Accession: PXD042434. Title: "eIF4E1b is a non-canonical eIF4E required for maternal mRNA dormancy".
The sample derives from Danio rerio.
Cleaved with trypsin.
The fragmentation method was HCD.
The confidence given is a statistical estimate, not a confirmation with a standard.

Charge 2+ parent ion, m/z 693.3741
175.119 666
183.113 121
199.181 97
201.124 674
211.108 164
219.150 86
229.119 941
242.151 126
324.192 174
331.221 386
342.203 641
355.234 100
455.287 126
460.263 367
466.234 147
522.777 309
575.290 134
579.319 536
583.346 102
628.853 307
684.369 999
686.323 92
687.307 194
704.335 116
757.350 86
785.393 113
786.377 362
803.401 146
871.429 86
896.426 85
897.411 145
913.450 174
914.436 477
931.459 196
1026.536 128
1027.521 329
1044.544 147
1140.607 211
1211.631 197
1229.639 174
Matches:
#1 EVLLQVEDERR, 99%
Modified residues: none
Mass error: +1.9 ppm
Share of listed intensity explained: 92%
Bond coverage: 10 of 10
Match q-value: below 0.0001
From protein: Myosin-9a isoform X1 (myh9a, A0A8M2BD16)
Position in protein: 1850-1860
Species: Danio rerio
Observed mass: 1384.734 Da
Order taken from the database: none
Annotation:
- 175.119: y1
- 201.124: a2
- 211.108: b2-H2O
- 229.119: b2
- 242.151: int. LQ
- 324.192: b3-H2O
- 331.221: y2
- 342.203: b3
- 355.234: int. LLQ
- 455.287: b4
- 460.263: y3
- 466.234: y7++
- 522.777: y8++
- 575.290: y4
- 579.319: y9++
- 583.346: b5
- 628.853: y10++
- 684.369: p-H2O++
- 686.323: y5-H2O
- 687.307: y5-NH3
- 704.335: y5
- 785.393: y6-H2O
- 786.377: y6-NH3
- 803.401: y6
- 913.450: y7-H2O
- 914.436: y7-NH3
- 931.459: y7
- 1026.536: y8-H2O
- 1027.521: y8-NH3
- 1044.544: y8
- 1140.607: y9-NH3
- 1211.631: b10